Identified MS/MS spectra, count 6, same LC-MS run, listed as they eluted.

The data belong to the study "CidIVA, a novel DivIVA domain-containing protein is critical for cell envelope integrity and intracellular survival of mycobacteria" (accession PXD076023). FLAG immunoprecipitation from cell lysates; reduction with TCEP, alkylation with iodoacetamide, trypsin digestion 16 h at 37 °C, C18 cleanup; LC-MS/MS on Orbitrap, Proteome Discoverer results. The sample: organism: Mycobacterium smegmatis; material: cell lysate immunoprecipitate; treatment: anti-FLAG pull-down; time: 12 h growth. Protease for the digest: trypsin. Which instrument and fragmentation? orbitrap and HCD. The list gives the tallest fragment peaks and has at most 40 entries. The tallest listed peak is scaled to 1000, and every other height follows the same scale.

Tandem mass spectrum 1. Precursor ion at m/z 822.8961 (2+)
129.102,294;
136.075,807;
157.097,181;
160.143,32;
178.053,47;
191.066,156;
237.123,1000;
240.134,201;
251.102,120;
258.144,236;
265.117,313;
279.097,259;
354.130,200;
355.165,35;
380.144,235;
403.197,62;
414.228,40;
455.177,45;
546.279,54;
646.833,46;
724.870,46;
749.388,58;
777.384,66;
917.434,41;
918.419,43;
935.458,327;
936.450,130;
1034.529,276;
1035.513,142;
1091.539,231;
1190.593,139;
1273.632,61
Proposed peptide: KYSQGNVSAVGVTYDG (fairly confident, 90%)
Labelled peaks:
ion	m/z
TY-CO internal	237.123
immonium Y	136.075
b9	935.458
TY internal	265.117
VG-CO internal	129.102
b10	1034.529
YD internal	279.097
VSA internal	258.144
TYD internal	380.144
b11	1091.539
VSA-H2O internal	240.134
y3	354.130
VG internal	157.097
y2	191.066
YS internal	251.102
b7	777.384
b11++	546.279
y4	455.177
b9-NH3	918.419
b9-H2O	917.434

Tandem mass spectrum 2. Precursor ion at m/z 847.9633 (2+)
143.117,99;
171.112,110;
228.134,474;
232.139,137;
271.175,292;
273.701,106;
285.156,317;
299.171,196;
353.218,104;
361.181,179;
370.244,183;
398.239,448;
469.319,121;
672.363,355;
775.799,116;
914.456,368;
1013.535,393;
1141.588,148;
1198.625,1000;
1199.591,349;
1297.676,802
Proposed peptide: GLGAVVGQVQNPTIQ[Deamidated]GR (confident, 98%)
Labelled peaks:
ion	m/z
y11	1198.625
y12	1297.676
b3	228.134
b5	398.239
y9	1013.535
y8	914.456
y6	672.363
VGQ internal	285.156
a4	271.175
b4	299.171
a5	370.244
y3	361.181
y10	1141.588
y2	232.139
b2	171.112
a2	143.117

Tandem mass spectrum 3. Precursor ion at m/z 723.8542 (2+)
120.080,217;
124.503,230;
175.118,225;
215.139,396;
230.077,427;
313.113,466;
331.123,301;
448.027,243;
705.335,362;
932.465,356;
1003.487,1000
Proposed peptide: DNTLAQVDALC[Carbamidomethyl]AR (confident, 99%)
Labelled peaks:
ion	m/z
y9	1003.487
b3-H2O	313.113
b2	230.077
TL internal	215.139
y6	705.335
y8	932.465
b3	331.123
y1	175.118

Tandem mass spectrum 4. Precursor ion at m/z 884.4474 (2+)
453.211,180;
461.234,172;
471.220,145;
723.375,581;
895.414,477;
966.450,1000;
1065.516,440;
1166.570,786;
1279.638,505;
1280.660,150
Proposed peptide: SSGSGLLTVAGDGSYQLR (fairly confident, 90%)
Labelled peaks:
ion	m/z
y9	966.450
y11	1166.570
y6	723.375
y12	1279.638
y8	895.414
y10	1065.516

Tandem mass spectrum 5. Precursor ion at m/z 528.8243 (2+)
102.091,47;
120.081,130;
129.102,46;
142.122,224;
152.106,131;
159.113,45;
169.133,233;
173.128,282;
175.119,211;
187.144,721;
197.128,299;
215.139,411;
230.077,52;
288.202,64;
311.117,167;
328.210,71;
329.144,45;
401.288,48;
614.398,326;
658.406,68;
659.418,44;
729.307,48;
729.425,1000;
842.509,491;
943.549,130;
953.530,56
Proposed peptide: LTIN[Deamidated]NVLLR (confident, 98%)
Labelled peaks:
ion	m/z
y6	729.425
a2	187.144
y7	842.509
b2	215.139
y5	614.398
b2-H2O	197.128
y1	175.119
y8	943.549
y2	288.202
N[Deamidated]N internal	230.077
y3	401.288
N[Deamidated]NV internal	329.144

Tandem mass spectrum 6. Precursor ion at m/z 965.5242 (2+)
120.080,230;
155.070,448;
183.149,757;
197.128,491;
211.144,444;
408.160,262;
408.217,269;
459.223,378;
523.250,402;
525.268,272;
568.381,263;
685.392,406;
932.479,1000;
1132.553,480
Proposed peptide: LPVFDLIAEPLQAN[Deamidated]GFGK (fairly confident, 85%); alternatively another sequence or form (doubtful, 15%)
Labelled peaks:
ion	m/z
y9	932.479
a2	183.149
PV internal	197.128
y11	1132.553
b2	211.144
b6	685.392
y5	523.250
PVFD internal	459.223
PLQAN[Deamidated] internal	525.268
y4	408.217
immonium F	120.080